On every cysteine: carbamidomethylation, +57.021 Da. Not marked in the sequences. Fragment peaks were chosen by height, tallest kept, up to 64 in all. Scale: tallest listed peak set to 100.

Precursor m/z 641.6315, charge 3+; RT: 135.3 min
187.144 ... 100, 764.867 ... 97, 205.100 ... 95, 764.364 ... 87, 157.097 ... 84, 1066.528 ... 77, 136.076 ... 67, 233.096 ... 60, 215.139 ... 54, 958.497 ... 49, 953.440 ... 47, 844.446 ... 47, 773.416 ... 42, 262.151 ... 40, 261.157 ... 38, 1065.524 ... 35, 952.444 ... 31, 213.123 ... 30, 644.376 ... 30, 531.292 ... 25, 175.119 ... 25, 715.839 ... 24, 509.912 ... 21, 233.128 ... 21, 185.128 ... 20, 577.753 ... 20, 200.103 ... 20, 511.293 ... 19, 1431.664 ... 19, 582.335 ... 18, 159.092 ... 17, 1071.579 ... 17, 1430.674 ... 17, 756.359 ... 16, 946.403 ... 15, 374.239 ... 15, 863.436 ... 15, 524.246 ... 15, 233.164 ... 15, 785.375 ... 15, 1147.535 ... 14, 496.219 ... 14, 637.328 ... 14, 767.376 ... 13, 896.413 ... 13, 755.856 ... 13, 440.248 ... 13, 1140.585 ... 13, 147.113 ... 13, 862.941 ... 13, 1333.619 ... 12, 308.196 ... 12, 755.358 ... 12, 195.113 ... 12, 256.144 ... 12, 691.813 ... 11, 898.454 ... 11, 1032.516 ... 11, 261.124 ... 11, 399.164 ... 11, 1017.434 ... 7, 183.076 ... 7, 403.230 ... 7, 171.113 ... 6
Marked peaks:
136.08: immonium Y
147.11: y1
159.09: immonium W
205.10: a2
233.10: b2
261.16: y2
374.24: y3
399.16: PWD internal
496.22: PPWD internal
509.91: y13^3
511.29: y4
582.34: y5
715.84: y12^2
755.36: y13-H2O^2
755.86: y13-NH3^2
756.36: y13-NH3^2 isotope
764.36: y13^2
764.87: y13^2 isotope
844.45: y7
1032.52: y9
1147.54: y10
1333.62: y11
1430.67: y12
Interpretation: TMYPPWDSTFDAHINK
Estimated confidence: 99%
Modifications: none | Theoretical neutral mass: 1921.8669 Da | Precursor error: +3.0 ppm | Intensity explained: 42% | Backbone bonds with an ion: 12 of 15 | Source protein: Protein kinase C theta type (PRKCQ, Q04759) | Residues: 51-66 | Organism: Homo sapiens | Stretches of unproven order: T1-M2, S8-T9, F10-D11

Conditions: The analysed material came from Homo sapiens. Sample details: material: peripheral blood mononuclear cell nuclear extract; treatment: none (nuclear proteome); extract: nuclear extract, FASP digest; method: label-free, SAX fractionation; fraction: SAX pH 4. The spectra were recorded with HCD fragmentation.